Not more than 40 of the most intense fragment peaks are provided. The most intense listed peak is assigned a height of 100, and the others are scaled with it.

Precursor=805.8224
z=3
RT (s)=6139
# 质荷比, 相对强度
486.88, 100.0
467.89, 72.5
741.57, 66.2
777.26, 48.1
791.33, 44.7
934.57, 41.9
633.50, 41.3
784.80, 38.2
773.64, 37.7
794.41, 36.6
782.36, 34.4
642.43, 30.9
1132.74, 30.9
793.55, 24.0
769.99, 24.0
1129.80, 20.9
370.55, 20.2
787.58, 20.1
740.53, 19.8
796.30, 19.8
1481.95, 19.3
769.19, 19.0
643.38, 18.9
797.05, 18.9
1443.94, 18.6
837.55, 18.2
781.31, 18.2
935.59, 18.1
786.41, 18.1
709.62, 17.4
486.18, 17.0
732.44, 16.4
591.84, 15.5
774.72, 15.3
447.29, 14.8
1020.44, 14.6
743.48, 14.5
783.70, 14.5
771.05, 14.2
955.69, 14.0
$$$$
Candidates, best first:
* [TMT6plex]-NVGK[TMT6plex]DPLTPTPPPPVAK[TMT6plex], 99%
Modified residues: a TMT 6/10/11-plex tag on the N-terminus, a TMT 6/10/11-plex tag on K4 and a TMT 6/10/11-plex tag on K17 | Formula: C103[13C]12H190N23[15N]3O29 | Monoisotopic mass: 2414.4506 Da | Bond coverage: 8 of 16 | Protein: Isoform 2 of Arf-GAP with SH3 domain, ANK repeat and PH domain-containing protein 2 (ASAP2, O43150-2) | Protein positions: 791-807 | Taxon: Homo sapiens | Neutral mass: 2414.445 Da
Explained peaks:
y2	447.29
y5	740.53
y6	837.55
y7	934.57
y7 2+	467.89
y9	1132.74
y12	1443.94
b5 2+	486.88
b7 2+	591.84
b8 2+	642.43
b10	1481.95
b10 2+	741.57
b16 2+	1020.44
b5-NH3	955.69
b10-H2O 2+	732.44
b8-H2O 2+ or y14-H2O 3+	633.50

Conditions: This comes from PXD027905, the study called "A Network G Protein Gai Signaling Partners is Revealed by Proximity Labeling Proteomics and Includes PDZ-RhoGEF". Sample species: Homo sapiens. enzyme=trypsin. The instrument was Orbitrap Fusion, and the fragmentation method was CID. Expect fragment mass errors of up to 0.5 m/z.